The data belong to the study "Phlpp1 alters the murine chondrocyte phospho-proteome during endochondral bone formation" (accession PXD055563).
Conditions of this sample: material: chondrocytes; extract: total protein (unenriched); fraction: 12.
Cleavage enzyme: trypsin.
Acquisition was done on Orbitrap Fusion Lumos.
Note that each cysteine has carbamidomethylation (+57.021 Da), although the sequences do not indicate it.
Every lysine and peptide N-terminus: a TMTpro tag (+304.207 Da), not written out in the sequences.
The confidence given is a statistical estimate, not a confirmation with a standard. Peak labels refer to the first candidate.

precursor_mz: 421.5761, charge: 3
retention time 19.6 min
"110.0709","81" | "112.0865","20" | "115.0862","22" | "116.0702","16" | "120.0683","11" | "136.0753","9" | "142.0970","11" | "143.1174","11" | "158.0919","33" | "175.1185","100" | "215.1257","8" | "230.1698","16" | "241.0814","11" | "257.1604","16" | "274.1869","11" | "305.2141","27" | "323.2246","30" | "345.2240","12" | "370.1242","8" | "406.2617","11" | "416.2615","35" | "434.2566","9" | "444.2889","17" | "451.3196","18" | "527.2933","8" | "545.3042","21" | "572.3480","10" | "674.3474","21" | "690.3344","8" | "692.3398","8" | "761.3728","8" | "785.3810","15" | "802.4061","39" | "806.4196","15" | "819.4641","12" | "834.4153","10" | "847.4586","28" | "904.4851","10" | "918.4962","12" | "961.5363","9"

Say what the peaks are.
112.0865: imm R-NH3, 158.0919: y1-NH3, 175.1185: y1, 257.1604: y2-NH3, 274.1869: y2, 305.2141: cleaved tag, 345.2240: y3, 416.2615: y4, 527.2933: y5-H2O, 545.3042: y5, 572.3480: b2-NH3, 674.3474: y6, 785.3810: y7-NH3, 802.4061: y7, 819.4641: a4, 847.4586: b4, 918.4962: b5

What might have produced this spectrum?
RQEEAAVR
Probability correct: 99%
Could also be: nothing close